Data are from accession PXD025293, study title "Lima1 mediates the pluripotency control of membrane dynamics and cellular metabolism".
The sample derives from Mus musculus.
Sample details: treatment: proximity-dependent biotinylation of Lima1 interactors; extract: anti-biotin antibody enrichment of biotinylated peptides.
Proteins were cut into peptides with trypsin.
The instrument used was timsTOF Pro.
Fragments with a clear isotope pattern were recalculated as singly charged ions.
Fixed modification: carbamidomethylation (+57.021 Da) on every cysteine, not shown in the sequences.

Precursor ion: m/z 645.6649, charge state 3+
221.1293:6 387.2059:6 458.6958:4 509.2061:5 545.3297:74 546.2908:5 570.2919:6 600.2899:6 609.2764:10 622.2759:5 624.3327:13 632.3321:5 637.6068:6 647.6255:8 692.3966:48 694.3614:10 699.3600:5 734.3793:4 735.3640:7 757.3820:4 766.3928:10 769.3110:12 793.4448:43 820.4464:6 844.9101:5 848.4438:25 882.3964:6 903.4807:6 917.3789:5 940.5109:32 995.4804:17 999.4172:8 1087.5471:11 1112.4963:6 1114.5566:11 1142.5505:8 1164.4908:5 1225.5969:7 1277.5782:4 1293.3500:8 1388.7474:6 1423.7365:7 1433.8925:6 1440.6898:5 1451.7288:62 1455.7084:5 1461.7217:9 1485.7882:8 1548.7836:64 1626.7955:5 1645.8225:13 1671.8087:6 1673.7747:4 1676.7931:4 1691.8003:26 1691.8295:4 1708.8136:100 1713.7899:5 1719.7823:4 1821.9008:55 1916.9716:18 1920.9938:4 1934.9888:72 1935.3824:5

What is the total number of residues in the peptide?
Peptide length = 17 residues.

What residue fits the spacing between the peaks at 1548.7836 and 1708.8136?
A difference of 160.0300 is observed; it matches cysteine (C) with carbamidomethylation, residue mass 160.0306.

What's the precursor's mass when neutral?
Computed: 1933.973 Da. Method: (m/z − 1.00728) × 3.

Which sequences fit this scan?
  LLCPHGGLM(+15.99)FTFPSLTK (prob. 0.99)

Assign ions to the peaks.
b3 = 387.2059, y5 = 545.3297, int(PHGGLM(+15.99)) = 609.2764, precursor-CH4SO+++ = 624.3327, y6 = 692.3966, b7 = 735.3640, y7 = 793.4448, a8 = 820.4464, b8 = 848.4438, y8 = 940.5109, b9 = 995.4804, y9 = 1087.5471, a10 = 1114.5566, b10 = 1142.5505, y13 = 1451.7288, y14 = 1548.7836, y15-NH3 = 1691.8003, y15 = 1708.8136, y16 = 1821.9008, precursor = 1934.9888